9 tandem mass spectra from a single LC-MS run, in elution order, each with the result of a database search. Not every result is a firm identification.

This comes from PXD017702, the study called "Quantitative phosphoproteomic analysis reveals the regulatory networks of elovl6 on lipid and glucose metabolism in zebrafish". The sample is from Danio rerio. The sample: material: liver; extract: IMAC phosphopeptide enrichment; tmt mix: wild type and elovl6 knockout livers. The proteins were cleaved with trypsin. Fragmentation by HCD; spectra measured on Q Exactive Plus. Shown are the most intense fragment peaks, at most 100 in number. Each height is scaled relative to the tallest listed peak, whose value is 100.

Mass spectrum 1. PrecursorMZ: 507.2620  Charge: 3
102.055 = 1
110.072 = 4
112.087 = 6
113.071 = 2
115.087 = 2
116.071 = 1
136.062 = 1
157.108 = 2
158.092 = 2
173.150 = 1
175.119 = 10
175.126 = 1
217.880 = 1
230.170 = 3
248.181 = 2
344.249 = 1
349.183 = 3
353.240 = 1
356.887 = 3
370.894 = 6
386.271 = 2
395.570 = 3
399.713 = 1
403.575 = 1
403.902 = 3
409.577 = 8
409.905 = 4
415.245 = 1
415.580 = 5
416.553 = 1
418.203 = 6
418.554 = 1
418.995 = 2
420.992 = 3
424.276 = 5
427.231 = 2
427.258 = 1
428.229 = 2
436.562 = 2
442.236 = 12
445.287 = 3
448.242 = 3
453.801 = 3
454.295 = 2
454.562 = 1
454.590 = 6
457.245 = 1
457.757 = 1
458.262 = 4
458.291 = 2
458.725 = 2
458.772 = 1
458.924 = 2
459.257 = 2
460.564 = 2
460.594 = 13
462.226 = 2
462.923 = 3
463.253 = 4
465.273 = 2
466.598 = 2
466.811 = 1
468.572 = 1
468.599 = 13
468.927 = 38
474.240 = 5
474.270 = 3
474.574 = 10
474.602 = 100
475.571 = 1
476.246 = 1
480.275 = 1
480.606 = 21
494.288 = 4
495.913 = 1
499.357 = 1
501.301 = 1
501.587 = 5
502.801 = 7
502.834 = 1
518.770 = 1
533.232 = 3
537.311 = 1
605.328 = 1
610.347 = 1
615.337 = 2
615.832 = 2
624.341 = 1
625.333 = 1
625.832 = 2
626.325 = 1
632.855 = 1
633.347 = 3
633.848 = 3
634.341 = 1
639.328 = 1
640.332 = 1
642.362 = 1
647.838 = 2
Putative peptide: [+229.1629]-RLPHRN[+0.9840]S[+79.9663]SSR, probability 50%; or something unlisted, probability 50%
Annotation: 474.60: p-H3PO4+++, 175.12: y1, 502.80: b6++, 418.20: y4-H3PO4, 112.09: imm(R-NH3), 501.59: p-NH3+++, 110.07: imm(H), 494.29: b6-NH3++, 349.18: y3, 445.29: b5++, 533.23: y5-H3PO4, 230.17: tag ion, 462.23: y8-H3PO4++, 158.09: y1-NH3, 157.11: y1-H2O, 386.27: b1, 624.34: b9-H3PO4++, 537.31: b7-H3PO4++, 518.77: y9-H3PO4++, 499.36: b2

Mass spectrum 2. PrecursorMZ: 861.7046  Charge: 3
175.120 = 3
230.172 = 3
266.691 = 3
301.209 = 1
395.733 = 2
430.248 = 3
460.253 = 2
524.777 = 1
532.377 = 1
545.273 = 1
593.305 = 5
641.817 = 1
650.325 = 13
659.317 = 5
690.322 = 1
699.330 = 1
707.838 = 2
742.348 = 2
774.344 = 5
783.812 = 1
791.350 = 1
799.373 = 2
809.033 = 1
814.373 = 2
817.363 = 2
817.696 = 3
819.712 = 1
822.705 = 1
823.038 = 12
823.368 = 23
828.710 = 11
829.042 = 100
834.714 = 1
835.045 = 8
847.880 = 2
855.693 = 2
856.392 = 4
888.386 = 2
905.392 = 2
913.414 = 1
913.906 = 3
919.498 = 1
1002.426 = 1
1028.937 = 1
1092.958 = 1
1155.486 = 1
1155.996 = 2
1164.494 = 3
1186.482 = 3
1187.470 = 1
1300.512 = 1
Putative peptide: [+229.1629]-AENDN[+0.9840]NNS[+79.9663]DNHEEEEK[+229.1629]R, probability 85%; or something unlisted, probability 15%
Annotation: 829.04: p-H3PO4+++, 650.33: y8++, 593.31: y7++, 659.32: b4, 774.34: b5, 856.39: y12-H3PO4++, 1186.48: b9-H3PO4, 266.69: y2++, 913.91: y13-H3PO4++, 230.17: tag ion, 175.12: y1, 430.25: b2, 742.35: y10-H3PO4++, 1156.00: b16-H3PO4++, 855.69: p-H2O+++, 460.25: y5++, 395.73: y4++, 888.39: b6, 799.37: y11-H3PO4++, 707.84: y9++, 905.39: y12++, 532.38: y2, 1002.43: b7, 641.82: y8-NH3++, 1092.96: y16-H3PO4++, 699.33: y9-NH3++, 301.21: b1, 919.50: y5, 524.78: y6++, 783.81: b12-H3PO4++, 1300.51: b10-H3PO4, 791.35: y10++

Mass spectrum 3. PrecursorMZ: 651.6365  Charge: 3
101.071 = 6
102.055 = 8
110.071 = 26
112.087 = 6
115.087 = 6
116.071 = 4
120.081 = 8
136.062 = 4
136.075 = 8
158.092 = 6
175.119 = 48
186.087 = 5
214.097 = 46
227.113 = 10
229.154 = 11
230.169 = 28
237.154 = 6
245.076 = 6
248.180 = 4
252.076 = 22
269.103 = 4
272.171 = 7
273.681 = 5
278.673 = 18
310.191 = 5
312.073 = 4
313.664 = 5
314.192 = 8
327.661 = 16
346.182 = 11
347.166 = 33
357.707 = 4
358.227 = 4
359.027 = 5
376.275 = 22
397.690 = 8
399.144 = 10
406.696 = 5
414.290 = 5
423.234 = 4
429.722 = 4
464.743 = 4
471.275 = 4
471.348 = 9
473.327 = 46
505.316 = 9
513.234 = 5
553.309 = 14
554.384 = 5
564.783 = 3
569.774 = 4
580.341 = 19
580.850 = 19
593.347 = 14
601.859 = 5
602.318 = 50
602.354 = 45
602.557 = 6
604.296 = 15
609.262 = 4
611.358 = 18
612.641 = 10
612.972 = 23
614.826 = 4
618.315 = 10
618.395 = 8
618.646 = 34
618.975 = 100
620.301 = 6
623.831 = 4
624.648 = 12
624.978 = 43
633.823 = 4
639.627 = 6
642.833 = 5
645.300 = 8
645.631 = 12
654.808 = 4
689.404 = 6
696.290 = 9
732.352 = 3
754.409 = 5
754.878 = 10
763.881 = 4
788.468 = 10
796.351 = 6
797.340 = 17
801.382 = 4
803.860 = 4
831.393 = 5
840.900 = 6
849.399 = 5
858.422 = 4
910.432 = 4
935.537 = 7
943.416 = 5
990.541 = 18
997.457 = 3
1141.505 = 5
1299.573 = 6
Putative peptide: [+229.1629]-SRT[+79.9663]ASGSSITSFDGN[+0.9840]R, probability 60%; or something unlisted, probability 40%
Annotation: 618.98: p-H3PO4+++, 175.12: y1, 347.17: y3, 230.17: tag ion, 278.67: b3-H3PO4++, 797.34: y7, 327.66: b3++, 645.63: p-H2O+++, 754.88: b13-H3PO4++, 696.29: y6, 314.19: b4-H3PO4++, 397.69: b5-H2O++, 120.08: imm(F), 620.30: b10-H2O++, 1299.57: y13, 112.09: imm(R-NH3), 840.90: b15-H3PO4++, 237.15: b2++, 158.09: y1-NH3, 406.70: b5++, 513.23: b8-H2O++, 1141.51: y11, 357.71: b5-H3PO4++, 569.77: b9-H2O++, 910.43: y8, 609.26: y5, 803.86: b13++, 623.83: b11-H3PO4++, 997.46: y9

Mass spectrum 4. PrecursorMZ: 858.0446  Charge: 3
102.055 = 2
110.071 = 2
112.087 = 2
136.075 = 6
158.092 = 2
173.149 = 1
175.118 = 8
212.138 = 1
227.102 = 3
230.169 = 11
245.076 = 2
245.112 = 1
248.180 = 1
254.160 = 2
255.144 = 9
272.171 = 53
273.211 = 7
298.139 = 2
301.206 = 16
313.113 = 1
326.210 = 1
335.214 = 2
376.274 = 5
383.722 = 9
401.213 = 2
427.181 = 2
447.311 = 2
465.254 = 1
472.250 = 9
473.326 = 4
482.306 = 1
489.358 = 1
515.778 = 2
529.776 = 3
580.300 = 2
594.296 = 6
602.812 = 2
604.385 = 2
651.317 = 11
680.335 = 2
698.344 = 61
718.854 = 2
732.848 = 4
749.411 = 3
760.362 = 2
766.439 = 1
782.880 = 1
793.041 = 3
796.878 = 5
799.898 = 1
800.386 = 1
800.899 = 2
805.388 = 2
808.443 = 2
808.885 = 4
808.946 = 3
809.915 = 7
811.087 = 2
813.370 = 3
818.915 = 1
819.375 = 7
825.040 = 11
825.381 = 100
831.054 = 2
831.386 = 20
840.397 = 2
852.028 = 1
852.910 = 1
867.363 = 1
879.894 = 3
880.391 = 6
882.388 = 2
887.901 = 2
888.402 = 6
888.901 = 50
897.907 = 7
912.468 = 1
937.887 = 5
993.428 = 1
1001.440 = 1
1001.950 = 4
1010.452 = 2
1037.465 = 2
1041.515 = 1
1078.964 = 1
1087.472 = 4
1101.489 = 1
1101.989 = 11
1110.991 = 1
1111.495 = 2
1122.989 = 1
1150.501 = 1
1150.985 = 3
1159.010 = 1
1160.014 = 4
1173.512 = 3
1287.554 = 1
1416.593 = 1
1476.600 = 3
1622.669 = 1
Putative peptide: [+229.1629]-APPRDYQ[+0.9840]ENY[+79.9663]QSDPEAEPR, probability 65%; or [+229.1629]-APPRDYQENYQS[+79.9663]DPEAEPR picked at isotope +1, probability 25%
Annotation, assuming the first: 825.38: p-H3PO4+++, 698.34: y6, 272.17: y2, 301.21: b1, 230.17: tag ion, 651.32: b9++, 472.25: y4, 255.14: y2-NH3, 383.72: b5++, 175.12: y1, 273.21: a1, 136.08: imm(Y), 594.30: b8++, 937.89: b13++, 813.37: y7, 227.10: int(PE), 529.78: b7++, 1150.99: b17++, 749.41: b5-NH3, 102.06: imm(E), 112.09: imm(R-NH3), 1010.45: y9-H2O, 427.18: int(PEAE), 680.34: y6-H2O, 882.39: y8-H2O, 254.16: y2-H2O, 158.09: y1-NH3, 298.14: int(PEA), 401.21: y3, 766.44: b5, 912.47: b6-NH3, 465.25: b6++, 326.21: b4++, 1041.52: b7-NH3

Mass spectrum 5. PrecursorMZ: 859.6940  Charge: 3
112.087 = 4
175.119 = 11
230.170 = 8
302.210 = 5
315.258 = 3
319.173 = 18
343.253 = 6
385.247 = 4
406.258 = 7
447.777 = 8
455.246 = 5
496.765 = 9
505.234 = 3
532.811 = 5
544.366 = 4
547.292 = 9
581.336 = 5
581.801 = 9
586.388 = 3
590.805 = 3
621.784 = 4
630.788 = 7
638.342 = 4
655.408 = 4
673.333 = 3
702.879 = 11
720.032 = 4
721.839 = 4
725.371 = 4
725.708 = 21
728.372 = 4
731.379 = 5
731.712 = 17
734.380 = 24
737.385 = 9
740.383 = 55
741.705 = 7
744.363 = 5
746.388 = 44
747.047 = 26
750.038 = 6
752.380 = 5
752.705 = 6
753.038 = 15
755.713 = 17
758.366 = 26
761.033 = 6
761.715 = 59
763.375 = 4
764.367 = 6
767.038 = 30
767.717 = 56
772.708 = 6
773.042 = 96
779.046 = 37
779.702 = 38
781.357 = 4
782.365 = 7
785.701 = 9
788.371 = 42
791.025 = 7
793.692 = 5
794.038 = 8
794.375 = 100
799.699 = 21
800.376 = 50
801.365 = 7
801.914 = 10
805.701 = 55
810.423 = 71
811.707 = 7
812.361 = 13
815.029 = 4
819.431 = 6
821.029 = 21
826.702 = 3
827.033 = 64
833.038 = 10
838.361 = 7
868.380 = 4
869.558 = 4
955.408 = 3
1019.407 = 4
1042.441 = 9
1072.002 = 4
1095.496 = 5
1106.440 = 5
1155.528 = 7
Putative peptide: [+229.1629]-LSRS[+79.9663]RT[+79.9663]TS[+79.9663]LSSSYSM[+15.9949]EGSR, probability 50%; or [+229.1629]-LS[+79.9663]RSRT[+79.9663]TS[+79.9663]LSSSYSM[+15.9949]EGSR, probability 10%; or [+229.1629]-LSRS[+79.9663]RTT[+79.9663]S[+79.9663]LSSSYSM[+15.9949]EGSR, probability 10%; or [+229.1629]-LSRS[+79.9663]RT[+79.9663]TSLSSSYS[+79.9663]M[+15.9949]EGSR, probability 5%; or something unlisted, probability 25%
Annotation, assuming the first: 827.03: p-H3PO4+++, 319.17: y3, 175.12: y1, 496.77: b6-H3PO4++, 547.29: b7-H3PO4++, 1042.44: y10-CH4SO, 230.17: tag ion, 1155.53: y11-CH4SO, 630.79: b8-H3PO4++, 406.26: b5-H3PO4++, 838.36: p-CH4SO+++, 343.25: b1, 1106.44: y10, 455.25: b5++, 112.09: imm(R-NH3), 868.38: y8-CH4SO, 655.41: b4-H3PO4, 1019.41: y9, 586.39: b3, 315.26: a1, 955.41: y9-CH4SO

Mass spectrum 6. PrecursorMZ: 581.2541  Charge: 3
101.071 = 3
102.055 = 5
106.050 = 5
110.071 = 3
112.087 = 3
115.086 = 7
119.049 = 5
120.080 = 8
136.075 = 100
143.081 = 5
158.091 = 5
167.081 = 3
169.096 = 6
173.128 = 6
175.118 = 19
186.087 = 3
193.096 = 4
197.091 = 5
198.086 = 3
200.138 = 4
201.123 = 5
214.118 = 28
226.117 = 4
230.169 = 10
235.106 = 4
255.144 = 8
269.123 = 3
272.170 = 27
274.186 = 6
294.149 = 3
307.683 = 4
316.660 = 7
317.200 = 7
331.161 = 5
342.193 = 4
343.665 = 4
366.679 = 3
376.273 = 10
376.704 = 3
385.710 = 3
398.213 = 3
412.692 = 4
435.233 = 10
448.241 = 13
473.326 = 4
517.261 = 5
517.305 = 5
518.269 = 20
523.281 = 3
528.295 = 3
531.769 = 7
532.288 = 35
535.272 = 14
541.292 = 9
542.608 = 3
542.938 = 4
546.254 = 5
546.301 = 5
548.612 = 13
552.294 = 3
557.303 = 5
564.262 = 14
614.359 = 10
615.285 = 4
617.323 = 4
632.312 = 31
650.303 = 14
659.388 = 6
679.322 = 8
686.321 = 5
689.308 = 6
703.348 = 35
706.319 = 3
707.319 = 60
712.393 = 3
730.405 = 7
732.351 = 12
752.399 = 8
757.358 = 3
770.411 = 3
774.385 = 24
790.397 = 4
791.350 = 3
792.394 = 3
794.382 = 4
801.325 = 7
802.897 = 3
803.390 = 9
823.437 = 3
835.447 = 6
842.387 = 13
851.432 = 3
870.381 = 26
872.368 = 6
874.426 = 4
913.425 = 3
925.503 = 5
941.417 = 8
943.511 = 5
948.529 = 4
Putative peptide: [+229.1629]-SMSN[+0.9840]GYAANT[+79.9663]YPR, probability 90%
Annotation: 136.08: imm(Y), 707.32: b5, 703.35: y6-H3PO4, 632.31: y5-H3PO4, 272.17: y2, 870.38: b6, 774.39: y7-H3PO4, 518.27: y4-H3PO4, 175.12: y1, 535.27: b3, 650.30: b4, 448.24: b2, 842.39: a6, 435.23: y3, 230.17: tag ion, 679.32: a5, 255.14: y2-NH3, 941.42: b7, 115.09: int(AA-CO), 317.20: b1, 801.33: y6, 316.66: y5-H3PO4++, 872.37: y7, 689.31: b5-H2O, 158.09: y1-NH3, 143.08: int(AA), 517.26: b3-H2O, 235.11: int(YA), 186.09: int(AN), 112.09: imm(R-NH3), 913.43: a7

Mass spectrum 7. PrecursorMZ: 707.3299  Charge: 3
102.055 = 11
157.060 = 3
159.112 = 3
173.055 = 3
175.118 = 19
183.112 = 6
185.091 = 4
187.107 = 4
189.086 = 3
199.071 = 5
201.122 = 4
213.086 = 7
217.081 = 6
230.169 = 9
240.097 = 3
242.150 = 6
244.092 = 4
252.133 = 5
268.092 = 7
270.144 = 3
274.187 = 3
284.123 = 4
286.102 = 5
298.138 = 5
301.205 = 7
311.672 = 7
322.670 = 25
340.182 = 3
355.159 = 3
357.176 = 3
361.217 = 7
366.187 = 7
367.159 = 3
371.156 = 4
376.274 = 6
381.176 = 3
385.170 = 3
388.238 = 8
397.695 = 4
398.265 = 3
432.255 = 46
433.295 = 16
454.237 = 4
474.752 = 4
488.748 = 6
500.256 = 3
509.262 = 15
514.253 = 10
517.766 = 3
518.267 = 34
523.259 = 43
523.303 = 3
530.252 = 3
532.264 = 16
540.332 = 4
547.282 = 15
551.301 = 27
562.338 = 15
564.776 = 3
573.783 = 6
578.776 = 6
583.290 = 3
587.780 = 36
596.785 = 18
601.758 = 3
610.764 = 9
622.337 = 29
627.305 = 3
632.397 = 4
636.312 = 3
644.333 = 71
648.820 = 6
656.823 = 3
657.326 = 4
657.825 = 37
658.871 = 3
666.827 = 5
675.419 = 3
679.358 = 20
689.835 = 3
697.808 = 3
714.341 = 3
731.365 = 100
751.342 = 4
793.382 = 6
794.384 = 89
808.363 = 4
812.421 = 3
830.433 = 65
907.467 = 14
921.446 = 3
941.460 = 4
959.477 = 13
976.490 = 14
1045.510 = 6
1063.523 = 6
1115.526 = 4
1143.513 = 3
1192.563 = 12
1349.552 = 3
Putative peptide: [+229.1629]-ASYAGDLS[+79.9663]SEVSPDASVR, probability 70%; or [+229.1629]-ASYAGDLSS[+79.9663]EVSPDASVR, probability 25%
Annotation, assuming the first: 731.37: y7, 794.38: b6, 644.33: y6, 830.43: y8, 432.26: y4, 622.34: b4, 551.30: b3, 322.67: y6++, 679.36: b5, 175.12: y1, 547.28: y5, 907.47: b7, 976.49: b8-H3PO4, 959.48: y9, 1192.56: b10-H3PO4, 102.06: imm(E), 230.17: tag ion, 388.24: b2, 366.19: y7++, 361.22: y3, 301.21: b1, 213.09: int(PD), 217.08: int(SE), 1063.52: b9-H3PO4, 199.07: int(SE-H2O), 185.09: int(SP), 187.11: int(VS), 1115.53: y11-H3PO4, 371.16: int(SPDA), 244.09: int(AGD), 941.46: y9-H2O, 284.12: int(PDA), 530.25: y5-NH3, 714.34: y7-NH3, 159.11: int(VS-CO), 173.06: int(GD), 274.19: y2, 627.31: y6-NH3, 357.18: int(AGDL), 189.09: int(SE-CO), 812.42: y8-H2O, 523.30: a3

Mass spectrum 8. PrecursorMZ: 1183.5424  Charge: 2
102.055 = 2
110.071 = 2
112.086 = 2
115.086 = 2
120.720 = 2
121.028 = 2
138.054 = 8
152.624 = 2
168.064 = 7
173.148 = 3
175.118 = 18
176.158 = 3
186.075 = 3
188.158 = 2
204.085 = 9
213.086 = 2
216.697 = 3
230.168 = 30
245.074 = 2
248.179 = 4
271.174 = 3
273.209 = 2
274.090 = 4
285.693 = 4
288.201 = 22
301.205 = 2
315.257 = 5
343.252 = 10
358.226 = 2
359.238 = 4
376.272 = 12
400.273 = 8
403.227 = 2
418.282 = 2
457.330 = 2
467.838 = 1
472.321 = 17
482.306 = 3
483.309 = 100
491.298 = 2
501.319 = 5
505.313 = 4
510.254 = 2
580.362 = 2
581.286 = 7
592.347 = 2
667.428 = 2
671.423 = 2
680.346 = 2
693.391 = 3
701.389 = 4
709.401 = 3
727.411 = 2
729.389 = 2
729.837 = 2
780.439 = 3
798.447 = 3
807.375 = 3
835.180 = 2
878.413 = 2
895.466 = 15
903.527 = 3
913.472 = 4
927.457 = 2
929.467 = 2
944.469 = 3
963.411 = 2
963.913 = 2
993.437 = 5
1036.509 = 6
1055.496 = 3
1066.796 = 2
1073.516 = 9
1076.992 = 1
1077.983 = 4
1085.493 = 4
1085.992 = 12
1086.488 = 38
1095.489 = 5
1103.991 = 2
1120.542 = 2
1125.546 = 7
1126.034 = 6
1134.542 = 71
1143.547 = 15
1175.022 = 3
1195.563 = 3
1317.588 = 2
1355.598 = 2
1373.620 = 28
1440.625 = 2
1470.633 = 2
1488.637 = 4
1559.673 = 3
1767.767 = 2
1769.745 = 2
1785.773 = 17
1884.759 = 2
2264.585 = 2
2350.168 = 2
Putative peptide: [+229.1629]-LGT[+79.9663]PEAN[+0.9840]GQDENENDLALR, probability 90%
Annotation: 483.31: b3-H3PO4, 1134.54: p-H3PO4++, 230.17: tag ion, 1373.62: y12, 288.20: y2, 175.12: y1, 472.32: y4, 1785.77: y16, 895.47: b7-H3PO4, 343.25: b1, 1073.52: y9, 400.27: b2, 581.29: b3, 993.44: b7, 315.26: a1, 701.39: y6, 1488.64: y13, 359.24: y3, 1175.02: p-NH3++, 780.44: b6-H3PO4, 1559.67: y14, 944.47: y8, 807.38: b5, 1195.56: b10-H3PO4, 1055.50: y9-H2O, 709.40: b5-H3PO4, 271.17: y2-NH3, 878.41: b6, 112.09: imm(R-NH3), 102.06: imm(E), 963.91: y18-H3PO4++ isotope, 1355.60: y12-H2O, 1470.63: y13-H2O, 1767.77: y16-H2O, 580.36: b4-H3PO4, 245.07: int(DE), 963.41: y18-H3PO4++

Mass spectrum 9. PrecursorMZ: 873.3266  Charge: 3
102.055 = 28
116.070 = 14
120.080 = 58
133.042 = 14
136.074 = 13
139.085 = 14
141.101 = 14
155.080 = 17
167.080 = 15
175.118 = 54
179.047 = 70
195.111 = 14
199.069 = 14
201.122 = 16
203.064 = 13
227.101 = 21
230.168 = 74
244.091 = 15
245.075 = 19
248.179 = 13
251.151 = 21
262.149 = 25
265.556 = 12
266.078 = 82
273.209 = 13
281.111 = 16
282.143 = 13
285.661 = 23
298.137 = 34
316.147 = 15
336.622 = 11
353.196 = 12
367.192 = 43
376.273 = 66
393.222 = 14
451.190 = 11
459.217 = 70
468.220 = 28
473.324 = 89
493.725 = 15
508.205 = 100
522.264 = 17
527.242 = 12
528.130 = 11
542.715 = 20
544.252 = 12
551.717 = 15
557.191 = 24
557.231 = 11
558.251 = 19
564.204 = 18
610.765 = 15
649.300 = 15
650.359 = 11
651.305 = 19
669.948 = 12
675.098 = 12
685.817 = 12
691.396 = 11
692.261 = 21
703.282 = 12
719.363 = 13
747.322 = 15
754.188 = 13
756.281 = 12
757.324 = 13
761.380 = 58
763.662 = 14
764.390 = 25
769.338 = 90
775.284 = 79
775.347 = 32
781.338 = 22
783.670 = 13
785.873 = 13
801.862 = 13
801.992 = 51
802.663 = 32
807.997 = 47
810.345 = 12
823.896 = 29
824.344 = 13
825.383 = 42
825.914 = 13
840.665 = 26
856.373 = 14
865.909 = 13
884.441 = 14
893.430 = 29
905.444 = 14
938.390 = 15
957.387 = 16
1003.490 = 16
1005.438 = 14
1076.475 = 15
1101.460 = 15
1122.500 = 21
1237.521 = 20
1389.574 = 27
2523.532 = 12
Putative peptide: [+229.1629]-RDS[+79.9663]YS[+79.9663]DST[+79.9663]DNDELEEAFR, probability 70%; or [+229.1629]-RDS[+79.9663]YS[+79.9663]DS[+79.9663]TDNDELEEAFR, probability 15%; or [+229.1629]-RDS[+79.9663]YSDS[+79.9663]T[+79.9663]DNDELEEAFR, probability 5%
Annotation, assuming the first: 508.21: b6-H3PO4++, 230.17: tag ion, 120.08: imm(F), 175.12: y1, 367.19: b4-H3PO4++, 893.43: y7, 102.06: imm(E), 840.67: p-H3PO4+++, 764.39: y6, 557.19: b6++, 285.66: b3-H3PO4++, 251.15: b2++, 1122.50: y9, 1237.52: y10, 651.31: y5, 522.26: y4, 551.72: b7-H3PO4++, 393.22: y3, 136.07: imm(Y)